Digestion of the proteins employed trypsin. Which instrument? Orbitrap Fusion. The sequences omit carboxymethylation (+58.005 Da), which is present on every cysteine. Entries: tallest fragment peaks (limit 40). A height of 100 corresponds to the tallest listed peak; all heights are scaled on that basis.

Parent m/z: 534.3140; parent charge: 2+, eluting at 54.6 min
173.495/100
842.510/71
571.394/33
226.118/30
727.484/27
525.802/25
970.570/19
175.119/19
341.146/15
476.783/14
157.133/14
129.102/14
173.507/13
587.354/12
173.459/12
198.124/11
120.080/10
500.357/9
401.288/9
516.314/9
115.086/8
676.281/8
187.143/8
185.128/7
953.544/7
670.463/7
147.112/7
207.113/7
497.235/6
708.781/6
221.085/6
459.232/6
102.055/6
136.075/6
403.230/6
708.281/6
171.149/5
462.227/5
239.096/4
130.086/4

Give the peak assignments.
y1+ at 175.119, y3+ at 401.288, y4+ at 500.357, y5+ at 571.394, y6+ at 670.463, y7+ at 727.484, y8+ at 842.510, y9+ at 970.570, b2+ at 226.118, b3+ at 341.146, b5+ at 497.235, y9-NH3+ at 953.544, y9-H2O++ at 476.783, a2+ at 198.124, parent-NH3++ at 525.802

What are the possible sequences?
PQDGVAVLIR
Certainty: 99%

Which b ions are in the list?
b2, b3 and b5.

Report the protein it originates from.
Unconventional myosin-Ic (A0A480XYS9), residues 690 to 699 (shared; other genes: 10).

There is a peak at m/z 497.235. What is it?
m/z 497.235 corresponds to b5+, i.e. the first 5 residues (PQDGV), charge 1+.